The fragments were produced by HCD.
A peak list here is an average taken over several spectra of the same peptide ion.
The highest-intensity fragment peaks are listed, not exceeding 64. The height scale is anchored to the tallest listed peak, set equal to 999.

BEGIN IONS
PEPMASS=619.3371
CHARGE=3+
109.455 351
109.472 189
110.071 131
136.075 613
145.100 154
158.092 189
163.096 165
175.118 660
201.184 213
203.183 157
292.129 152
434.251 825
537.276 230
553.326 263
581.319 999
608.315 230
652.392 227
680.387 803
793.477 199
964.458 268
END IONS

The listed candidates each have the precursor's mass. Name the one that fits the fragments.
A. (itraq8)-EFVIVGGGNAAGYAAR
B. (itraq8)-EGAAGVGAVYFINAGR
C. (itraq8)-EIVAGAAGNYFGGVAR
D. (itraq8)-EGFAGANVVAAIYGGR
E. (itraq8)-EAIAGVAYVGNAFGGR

Choice A ((itraq8)-EFVIVGGGNAAGYAAR).

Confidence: near certain
Matched peaks:
mz,ion
175.118,y(1)
537.276,y(5)
608.315,y(6)
964.458,y(11)
434.251,b(1)
581.319,b(2)
680.387,b(3)
793.477,b(4)
158.092,y(1)-NH3
553.326,a(2)
652.392,a(3)
292.129,internal-AGY
136.075,imm(Y)